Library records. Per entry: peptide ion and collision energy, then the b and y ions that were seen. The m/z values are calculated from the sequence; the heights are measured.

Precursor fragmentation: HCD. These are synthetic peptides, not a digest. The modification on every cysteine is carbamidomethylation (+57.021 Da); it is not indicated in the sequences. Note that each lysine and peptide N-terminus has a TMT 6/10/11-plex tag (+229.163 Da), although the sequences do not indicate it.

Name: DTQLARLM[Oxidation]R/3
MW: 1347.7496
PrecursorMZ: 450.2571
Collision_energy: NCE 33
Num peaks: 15
175.12 749 y1
322.15 50 y2
345.20 724 b1
388.23 25 y6++
435.24 175 y3
446.24 400 b2
452.26 50 y7++
457.77 575 b6++
502.79 350 y8++
514.31 200 b7++
574.30 999 b3
587.83 225 b8++
687.39 200 b4
758.42 125 b5
775.46 25 y6

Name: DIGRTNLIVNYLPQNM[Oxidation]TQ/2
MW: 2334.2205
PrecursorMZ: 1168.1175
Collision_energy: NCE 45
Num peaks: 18
147.08 320 y1
248.12 280 y2
345.20 859 b1
458.28 270 b2
515.30 140 b3
606.37 360 b9++
663.39 999 b10++
671.40 120 b4
734.31 40 y6
744.92 150 b11++
772.45 60 b5
801.46 30 b12++
886.49 150 b6
999.58 130 b7
1112.66 100 b8
1211.73 40 b9
1325.77 140 b10
1488.84 30 b11

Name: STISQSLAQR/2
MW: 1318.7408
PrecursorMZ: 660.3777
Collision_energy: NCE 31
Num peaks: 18
175.12 999 y1
303.18 90 y2
317.20 330 b1
374.21 170 y3
418.25 320 b2
487.30 110 y4
531.33 460 b3
574.33 140 y5
618.37 280 b4
702.39 160 y6
746.42 400 b5
789.42 709 y7
833.46 929 b6
902.51 420 y8
946.54 689 b7
1003.55 709 y9
1017.58 799 b8
1145.64 569 b9

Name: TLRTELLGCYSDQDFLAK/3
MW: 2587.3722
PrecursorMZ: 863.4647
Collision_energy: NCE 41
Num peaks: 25
300.71 60 b3++
331.22 120 b1
376.28 889 y1
415.75 300 b5++
444.30 210 b2
447.31 999 y2
472.29 140 b6++
528.83 70 b7++
557.35 130 b8++
560.40 460 y3
600.40 60 b3
637.36 240 b9++
707.47 370 y4
718.89 60 b10++
762.41 60 b11++
819.92 310 b12++
822.49 200 y5
830.49 150 b5
883.95 50 b13++
941.46 200 b14++
943.58 120 b6
950.55 90 y6
1056.66 60 b7
1065.58 40 y7
1113.68 90 b8

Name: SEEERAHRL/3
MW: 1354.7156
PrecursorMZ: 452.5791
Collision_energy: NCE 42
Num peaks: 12
288.20 250 y2
317.20 360 b1
326.70 190 y5++
391.23 220 y6++
425.26 420 y3
430.72 370 b5++
446.24 999 b2
466.24 190 b6++
496.30 519 y4
534.77 490 b7++
575.29 889 b3
704.33 320 b4

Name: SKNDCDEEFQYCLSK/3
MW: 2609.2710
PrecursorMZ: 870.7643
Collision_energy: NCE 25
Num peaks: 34
317.20 10 b1
337.73 10 b2++
368.71 30 y4++
376.28 160 y1
394.76 20 b3++
450.25 30 y5++
452.27 440 b4++
463.31 400 y2
514.28 30 y6++
532.28 20 b5++
576.39 260 y3
587.81 20 y7++
589.80 490 b6++
654.32 150 b7++
718.84 450 b8++
736.42 460 y4
792.37 440 b9++
856.40 999 b10++
899.49 470 y5
903.53 30 b4
937.94 410 b11++
1017.95 240 b12++
1027.54 150 y6
1074.49 140 b13++
1118.01 70 b14++
1147.55 10 y14++
1174.61 90 y7
1178.59 30 b6
1303.66 30 y8
1432.70 80 y9
1436.67 50 b8
1583.74 40 b9
1707.76 40 y11
1711.80 20 b10

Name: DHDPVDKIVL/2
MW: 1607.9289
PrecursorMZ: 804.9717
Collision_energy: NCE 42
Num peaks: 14
231.17 80 y2
344.25 20 y3
345.20 649 b1
482.26 190 b2
597.28 999 b3
633.35 160 b7++
689.89 70 b8++
694.34 30 b4
701.51 200 y4
739.42 20 b9++
793.40 30 b5
816.54 60 y5
908.43 220 b6
1012.66 230 y7

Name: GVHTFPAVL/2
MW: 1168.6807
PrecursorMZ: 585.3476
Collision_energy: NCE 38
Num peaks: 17
132.10 31 y1
231.17 260 y2
287.19 62 b1
302.21 31 y3
312.69 999 b4++
386.22 749 b5++
386.26 187 b2
399.26 250 y4
434.75 395 b6++
470.27 458 b7++
519.80 21 b8++
523.32 479 b3
546.33 21 y5
624.37 562 b4
771.44 416 b5
868.49 10 b6
939.52 42 b7

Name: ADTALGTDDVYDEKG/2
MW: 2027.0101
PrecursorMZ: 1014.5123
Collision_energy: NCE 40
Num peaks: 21
301.21 270 b1
416.23 999 b2
433.30 330 y2
517.28 509 b3
562.34 490 y3
588.32 589 b4
677.37 130 y4
701.40 210 b5
758.42 100 b6
840.43 110 y5
859.47 30 b7
939.50 90 y6
974.50 70 b8
1054.53 50 y7
1089.53 210 b9
1169.55 30 y8
1188.59 30 b10
1270.60 10 y9
1327.62 40 y10
1440.71 10 y11
1466.68 20 b12

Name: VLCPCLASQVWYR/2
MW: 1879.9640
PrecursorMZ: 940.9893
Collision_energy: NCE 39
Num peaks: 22
175.12 300 y1
329.24 999 b1
338.18 80 y2
442.32 519 b2
524.26 100 y3
602.35 400 b3
623.33 60 y4
640.32 20 y10++
751.39 40 y5
838.42 60 y6
859.44 120 b5
909.46 90 y7
972.52 60 b6
1022.54 60 y8
1043.56 50 b7
1130.59 30 b8
1182.57 40 y9
1258.65 50 b9
1279.63 280 y10
1357.72 30 b10
1439.66 110 y11
1552.74 110 y12

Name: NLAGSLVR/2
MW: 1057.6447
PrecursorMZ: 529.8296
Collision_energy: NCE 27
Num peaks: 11
175.12 999 y1
344.21 260 b1
457.30 240 b2
528.33 130 b3
531.32 150 y5
585.36 60 b4
602.36 230 y6
672.39 350 b5
715.45 250 y7
785.47 519 b6
884.54 519 b7

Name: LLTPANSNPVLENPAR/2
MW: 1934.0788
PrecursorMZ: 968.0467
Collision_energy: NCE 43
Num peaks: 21
175.12 250 y1
246.16 10 y2
343.21 190 y3
343.25 999 b1
456.34 529 b2
457.25 270 y4
557.39 320 b3
586.29 50 y5
699.38 60 y6
725.48 60 b5
839.52 40 b6
895.50 150 y8
926.55 30 b7
1009.54 40 y9
1040.59 90 b8
1096.57 30 y10
1210.62 40 y11
1281.65 30 y12
1378.71 210 y13
1479.76 30 y14
1592.84 40 y15